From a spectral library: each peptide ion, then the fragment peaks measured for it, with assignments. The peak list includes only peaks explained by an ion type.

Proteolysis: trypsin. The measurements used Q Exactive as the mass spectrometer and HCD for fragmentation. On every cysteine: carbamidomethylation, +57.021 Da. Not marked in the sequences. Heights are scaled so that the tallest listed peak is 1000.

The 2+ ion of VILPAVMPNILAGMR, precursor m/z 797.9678
141.102:113 <int PA-CO>,
169.097:346 <int PA>,
175.119:64 <y1>,
183.149:34 <int LP-CO>,
185.165:383 <a2>,
211.144:47 <int LP>,
213.160:813 <b2>,
268.166:557 <int PAV>,
282.181:71 <int LPA>,
326.244:98 <b3>,
363.181:35 <y3>,
381.250:81 <int LPAV>,
399.206:225 <int PAVM>,
434.218:40 <y4>,
436.244:65 <y8 2+>,
494.334:32 <b5>,
501.765:53 <y9 2+>,
547.302:52 <y5>,
593.403:39 <b6>,
635.344:509 <y12 2+>,
691.886:148 <y13 2+>,
774.433:30 <y7>,
871.482:1000 <y8>,
1002.523:470 <y9>,
1101.591:242 <y10>,
1172.628:138 <y11>,
1269.682:783 <y12>,
1382.766:53 <y13>
Confidence: very high, 99%

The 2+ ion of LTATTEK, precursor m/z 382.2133
74.061:27 <T immonium>,
84.082:21 <K-NH3 immonium>,
86.097:1000 <L/I immonium>,
129.102:56 <y1-H2O>,
130.087:21 <y1-NH3>,
145.097:13 <int TA-CO>,
147.113:54 <y1>,
173.092:32 <int TA>,
187.144:239 <a2>,
197.129:62 <b2-H2O>,
215.139:126 <b2>,
231.098:13 <int TE>,
258.145:34 <y2-H2O>,
268.165:11 <b3-H2O>,
276.155:49 <y2>,
316.667:14 <y6-H2O 2+>,
373.207:13 <p-H2O 2+>,
377.203:56 <y3>,
478.251:72 <y4>,
531.278:36 <y5-H2O>,
549.288:269 <y5>,
632.325:27 <y6-H2O>,
650.336:236 <y6>
Confidence: very high, 99%

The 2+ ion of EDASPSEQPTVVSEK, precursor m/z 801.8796
129.102:37 <y1-H2O>,
131.082:52 <int AS-CO>,
141.066:28 <int AS-H2O>,
147.113:64 <y1>,
157.097:28 <int SP-CO>,
159.077:49 <int AS>,
185.093:68 <int SP>,
217.082:33 <a2>,
227.066:66 <b2-H2O>,
245.077:181 <b2>,
276.156:41 <y2>,
296.124:58 <int PSE-H2O>,
298.104:142 <b3-H2O>,
314.135:58 <int PSE>,
316.114:210 <b3>,
363.187:286 <y3>,
375.152:34 <a4>,
385.135:219 <b4-H2O>,
403.146:173 <b4>,
442.193:168 <int PSEQ>,
462.256:193 <y4>,
561.325:41 <y5>,
591.805:56 <y11-H2O 2+>,
592.305:62 <y11-H2O 2+ isotope>,
600.809:917 <y11 2+>,
635.320:32 <y12-H2O 2+>,
644.326:207 <y12 2+>,
662.372:29 <y6>,
698.267:30 <b7-H2O>,
759.425:646 <y7>,
792.876:47 <p-H2O 2+>,
826.328:27 <b8-H2O>,
870.458:101 <y8-NH3>,
887.484:132 <y8>,
1016.526:120 <y9>,
1103.562:147 <y10>,
1182.611:53 <y11-H2O>,
1183.595:31 <y11-NH3>,
1200.611:1000 <y11>,
1287.643:109 <y12>,
1358.679:30 <y13>
Confidence: very high, 99%

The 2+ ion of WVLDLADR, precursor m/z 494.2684
72.082:308 <V immonium>,
86.097:1000 <L/I immonium>,
88.040:38 <D immonium>,
158.093:35 <y1-NH3>,
159.092:243 <W immonium>,
175.119:289 <y1>,
185.165:53 <int VL-CO>,
201.123:123 <int LD-CO>,
213.160:28 <int VL>,
229.117:29 <int LD>,
258.160:593 <a2>,
286.155:178 <b2>,
290.145:39 <y2>,
361.183:82 <y3>,
474.268:187 <y4>,
589.294:175 <y5>,
702.378:612 <y6>,
801.447:123 <y7>
Confidence: very high, 99%

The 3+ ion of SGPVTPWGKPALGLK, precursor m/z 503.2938
117.066:185 <a2>,
127.087:143 <int GP-CO>,
129.102:359 <y1-H2O>,
130.086:66 <y1-NH3>,
143.118:45 <int LG-CO>,
145.061:193 <b2>,
147.113:131 <y1>,
155.082:125 <int GP>,
159.092:57 <W immonium>,
169.134:379 <int PV-CO>,
171.113:85 <int LG>,
173.128:71 <int VT-CO>,
186.124:105 <int GK>,
197.128:202 <int PV>,
201.124:72 <int VT>,
226.154:38 <int KP>,
242.113:73 <b3>,
254.150:65 <int GPV>,
256.145:59 <int PW-CO>,
284.140:99 <int PW>,
298.176:165 <int PVT>,
299.700:116 <y6 2+>,
317.218:53 <y3>,
355.199:39 <int GPVT>,
455.275:1000 <y13 3+>,
469.255:58 <int PWGK>,
474.283:55 <y14 3+>,
485.297:117 <y9 2+>,
533.824:792 <y10 2+>,
575.342:99 <y11-H2O 2+>,
584.348:791 <y11 2+>,
598.392:446 <y6>,
624.877:51 <y12-H2O 2+>,
633.882:203 <y12 2+>,
638.328:48 <int PVTPWG>,
682.408:177 <y13 2+>,
710.921:43 <y14 2+>,
783.508:159 <y8>,
969.591:81 <y9>,
1066.642:177 <y10>
Confidence: very high, 99%